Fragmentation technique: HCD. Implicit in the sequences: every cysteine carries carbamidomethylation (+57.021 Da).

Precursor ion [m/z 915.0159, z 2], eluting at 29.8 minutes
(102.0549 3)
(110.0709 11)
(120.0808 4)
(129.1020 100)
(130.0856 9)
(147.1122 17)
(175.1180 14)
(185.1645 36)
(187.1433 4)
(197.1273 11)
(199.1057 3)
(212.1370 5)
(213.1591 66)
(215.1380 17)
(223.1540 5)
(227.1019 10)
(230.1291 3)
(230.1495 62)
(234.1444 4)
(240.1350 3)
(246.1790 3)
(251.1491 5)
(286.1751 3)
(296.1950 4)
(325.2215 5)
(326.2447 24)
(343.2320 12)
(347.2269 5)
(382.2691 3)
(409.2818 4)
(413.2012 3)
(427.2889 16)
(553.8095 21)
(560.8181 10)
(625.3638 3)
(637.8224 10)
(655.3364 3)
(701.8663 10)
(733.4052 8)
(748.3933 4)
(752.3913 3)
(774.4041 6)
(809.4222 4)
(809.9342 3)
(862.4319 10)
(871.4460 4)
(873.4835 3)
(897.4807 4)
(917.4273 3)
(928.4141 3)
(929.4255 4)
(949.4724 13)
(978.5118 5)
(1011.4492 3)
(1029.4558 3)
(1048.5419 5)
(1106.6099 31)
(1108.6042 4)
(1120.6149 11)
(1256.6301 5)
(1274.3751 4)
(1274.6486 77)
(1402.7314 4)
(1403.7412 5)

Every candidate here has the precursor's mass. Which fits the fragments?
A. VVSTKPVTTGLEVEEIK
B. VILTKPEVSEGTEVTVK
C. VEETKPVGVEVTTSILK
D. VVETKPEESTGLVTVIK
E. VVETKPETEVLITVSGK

B, that is, VILTKPEVSEGTEVTVK. Tally of matched b and y ions: 2 for A, 14 for B, 1 for C, 1 for D and 1 for E.

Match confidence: 0.99
Assignments:
| m/z | ion |
|---|---|
| 147.1122 | y1 |
| 246.1790 | y2 |
| 347.2269 | y3 |
| 733.4052 | y7 |
| 862.4319 | y8 |
| 949.4724 | y9 |
| 1048.5419 | y10 |
| 1274.6486 | y12 |
| 637.8224 | y12++ |
| 1402.7314 | y13 |
| 701.8663 | y13++ |
| 752.3913 | y14++ |
| 213.1591 | b2 |
| 326.2447 | b3 |
| 427.2889 | b4 |
| 129.1020 | y1-H2O |
| 130.0856 | y1-NH3 |
| 1256.6301 | y12-H2O |
| 409.2818 | b4-H2O |
| 185.1645 | a2 |
| 187.1433 | int LT-CO |
| 197.1273 | int LT-H2O |
| 199.1057 | int PE-CO |
| 212.1370 | int TK-H2O |
| 215.1380 | int LT |
| 227.1019 | int PE |
| 230.1495 | int TK |
| 325.2215 | int LTK-H2O |
| 343.2320 | int LTK |
| 413.2012 | int PEVS |
| 102.0549 | immonium E |
| 1403.7412 | y13 M+1 |